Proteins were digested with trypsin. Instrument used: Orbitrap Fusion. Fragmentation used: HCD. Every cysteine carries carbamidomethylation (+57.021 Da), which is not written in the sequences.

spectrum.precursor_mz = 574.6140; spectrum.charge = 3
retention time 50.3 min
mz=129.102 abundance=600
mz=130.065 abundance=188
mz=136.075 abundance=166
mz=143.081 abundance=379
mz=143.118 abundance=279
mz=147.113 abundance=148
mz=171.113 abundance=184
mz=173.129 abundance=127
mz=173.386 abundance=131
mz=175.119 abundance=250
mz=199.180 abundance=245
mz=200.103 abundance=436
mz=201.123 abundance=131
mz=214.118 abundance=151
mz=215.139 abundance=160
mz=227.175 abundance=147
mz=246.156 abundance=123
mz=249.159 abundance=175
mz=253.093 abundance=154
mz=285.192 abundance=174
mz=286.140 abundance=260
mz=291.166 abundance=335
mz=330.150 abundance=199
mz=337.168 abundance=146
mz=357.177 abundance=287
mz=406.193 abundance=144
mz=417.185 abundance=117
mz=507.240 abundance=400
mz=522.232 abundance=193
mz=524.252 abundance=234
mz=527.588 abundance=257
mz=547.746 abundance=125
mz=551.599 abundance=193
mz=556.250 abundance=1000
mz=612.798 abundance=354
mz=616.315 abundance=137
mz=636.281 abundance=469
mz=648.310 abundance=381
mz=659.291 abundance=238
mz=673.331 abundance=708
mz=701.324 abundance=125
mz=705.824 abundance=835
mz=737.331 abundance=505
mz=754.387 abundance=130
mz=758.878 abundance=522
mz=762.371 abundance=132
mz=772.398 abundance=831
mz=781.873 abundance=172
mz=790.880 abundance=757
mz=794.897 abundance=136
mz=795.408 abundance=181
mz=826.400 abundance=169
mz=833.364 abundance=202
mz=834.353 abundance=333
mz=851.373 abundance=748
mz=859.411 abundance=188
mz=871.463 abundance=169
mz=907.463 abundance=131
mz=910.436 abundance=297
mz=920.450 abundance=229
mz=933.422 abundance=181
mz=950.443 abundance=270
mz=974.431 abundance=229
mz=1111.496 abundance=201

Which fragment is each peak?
[(147.113, "y1"), (291.166, "y3"), (406.193, "y4"), (507.240, "y5"), (636.281, "y6"), (737.331, "y7"), (851.373, "y8"), (950.443, "y9"), (285.192, "b3"), (673.331, "b6"), (337.168, "b6^2"), (772.398, "b7"), (871.463, "b8"), (129.102, "y1-H2O"), (833.364, "y8-H2O"), (834.353, "y8-NH3"), (417.185, "y8-H2O^2"), (933.422, "y9-NH3"), (754.387, "b7-H2O")]

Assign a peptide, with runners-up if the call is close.
VKGDSWVVNTETDGSK, probability 0.99

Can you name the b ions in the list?
b3, b6, b7 and b8.

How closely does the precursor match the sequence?
The theoretical value, m/z 574.6162, yields a relative error of -3.8 ppm.